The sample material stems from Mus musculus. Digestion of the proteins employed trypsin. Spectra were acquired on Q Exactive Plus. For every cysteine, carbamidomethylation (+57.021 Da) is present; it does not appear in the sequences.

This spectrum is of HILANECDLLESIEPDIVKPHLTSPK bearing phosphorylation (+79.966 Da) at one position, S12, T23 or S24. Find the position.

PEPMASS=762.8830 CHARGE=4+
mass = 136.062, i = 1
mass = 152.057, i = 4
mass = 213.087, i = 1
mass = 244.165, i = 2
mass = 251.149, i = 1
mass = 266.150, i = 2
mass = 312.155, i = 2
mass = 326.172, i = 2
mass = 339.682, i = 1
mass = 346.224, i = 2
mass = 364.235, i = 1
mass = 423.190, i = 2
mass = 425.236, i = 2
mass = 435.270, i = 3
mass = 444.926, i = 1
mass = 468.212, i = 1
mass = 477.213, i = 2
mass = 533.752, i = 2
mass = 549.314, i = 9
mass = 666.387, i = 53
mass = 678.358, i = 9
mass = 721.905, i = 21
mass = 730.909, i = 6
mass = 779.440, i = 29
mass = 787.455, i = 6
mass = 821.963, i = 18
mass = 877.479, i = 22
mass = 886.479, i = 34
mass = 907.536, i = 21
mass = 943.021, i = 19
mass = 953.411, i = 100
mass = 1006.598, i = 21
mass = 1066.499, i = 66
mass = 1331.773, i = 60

S12 is the site: HILANECDLLES[Phospho]IEPDIVKPHLTSPK. The fragment evidence, y(12)++ at 666.387, y(7)+ at 779.440 and y(12)+ at 1331.773, agrees with S12 but not with T23. The ion evidence from y(12)++ at 666.387, y(7)+ at 779.440 and y(12)+ at 1331.773 matches a modified S12 and not a modification on S24.

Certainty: very high
Interpreted peaks: 953.411: b(8)+, 1066.499: b(9)+, 1331.773: y(12)+, 666.387: y(12)++, 886.479: y(16)-H3PO4++, 779.440: y(7)+, 907.536: y(8)+, 721.905: y(13)-H2O++, 1006.598: y(9)+, 943.021: y(17)-H3PO4++, 821.963: y(15)-H3PO4++, 678.358: b(6)+, 549.314: b(5)+, 730.909: y(13)++, 787.455: y(14)++, 435.270: b(4)+, 326.172: internal PDI, 425.236: internal PDIV, 346.224: b(3)-H2O+, 477.213: b(8)++, 533.752: b(9)++, 244.165: y(2)+, 364.235: b(3)+, 213.087: internal PD, 339.682: b(6)++, 251.149: b(2)+